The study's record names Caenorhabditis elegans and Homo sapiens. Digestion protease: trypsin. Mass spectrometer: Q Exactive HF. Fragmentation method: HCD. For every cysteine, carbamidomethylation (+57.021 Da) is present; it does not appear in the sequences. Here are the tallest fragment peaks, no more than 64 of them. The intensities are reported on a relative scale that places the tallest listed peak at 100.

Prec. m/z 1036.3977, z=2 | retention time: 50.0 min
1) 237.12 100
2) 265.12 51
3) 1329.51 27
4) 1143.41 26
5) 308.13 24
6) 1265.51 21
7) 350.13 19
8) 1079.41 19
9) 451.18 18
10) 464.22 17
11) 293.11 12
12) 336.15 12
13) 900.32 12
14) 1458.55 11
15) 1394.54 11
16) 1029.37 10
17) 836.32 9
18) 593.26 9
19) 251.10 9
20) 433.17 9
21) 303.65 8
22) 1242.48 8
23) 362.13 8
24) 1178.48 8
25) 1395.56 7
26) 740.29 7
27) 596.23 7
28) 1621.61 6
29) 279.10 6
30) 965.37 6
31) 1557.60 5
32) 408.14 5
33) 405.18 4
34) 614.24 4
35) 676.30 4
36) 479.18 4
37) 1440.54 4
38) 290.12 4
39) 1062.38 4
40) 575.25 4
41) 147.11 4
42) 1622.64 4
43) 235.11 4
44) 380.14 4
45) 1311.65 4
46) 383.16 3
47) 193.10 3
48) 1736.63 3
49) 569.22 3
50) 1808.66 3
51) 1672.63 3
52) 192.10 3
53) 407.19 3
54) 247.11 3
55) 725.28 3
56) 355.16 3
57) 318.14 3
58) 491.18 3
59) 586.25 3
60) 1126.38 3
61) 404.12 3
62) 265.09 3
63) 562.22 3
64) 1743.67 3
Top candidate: no confident match
Precursor neutral mass: 2070.781 Da